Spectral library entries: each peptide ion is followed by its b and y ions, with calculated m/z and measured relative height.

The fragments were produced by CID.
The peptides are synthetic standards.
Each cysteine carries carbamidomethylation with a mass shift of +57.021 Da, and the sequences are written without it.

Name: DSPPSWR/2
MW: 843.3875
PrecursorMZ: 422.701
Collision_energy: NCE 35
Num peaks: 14
175.119 2 y1
203.066 4 b2
273.145 1 y4++
300.119 1 b3
321.672 100 y5++
361.198 1 y2
365.188 1 y6++
397.172 1 b4
448.230 2 y3
484.204 1 b5
545.283 8 y4
642.336 9 y5
670.283 1 b6
729.368 1 y6

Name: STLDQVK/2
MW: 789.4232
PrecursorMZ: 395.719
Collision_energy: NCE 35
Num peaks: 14
147.113 4 y1
189.087 30 b2
245.137 1 y4++
246.181 2 y2
301.679 6 y5++
302.171 6 b3
352.203 3 y6++
374.240 3 y3
417.198 2 b4
489.267 23 y4
545.257 2 b5
602.351 100 y5
644.325 4 b6
703.398 2 y6

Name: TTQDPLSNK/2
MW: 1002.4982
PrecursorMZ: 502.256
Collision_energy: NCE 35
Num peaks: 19
147.113 1 y1
203.103 29 b2
231.140 1 y4++
261.156 7 y2
279.666 4 y5++
331.161 5 b3
348.188 21 y3
401.209 43 y7++
446.188 29 b4
451.733 16 y8++
461.272 3 y4
543.241 1 b5
558.325 65 y5
656.325 15 b6
673.352 56 y6
743.357 8 b7
801.410 100 y7
857.400 2 b8
902.458 2 y8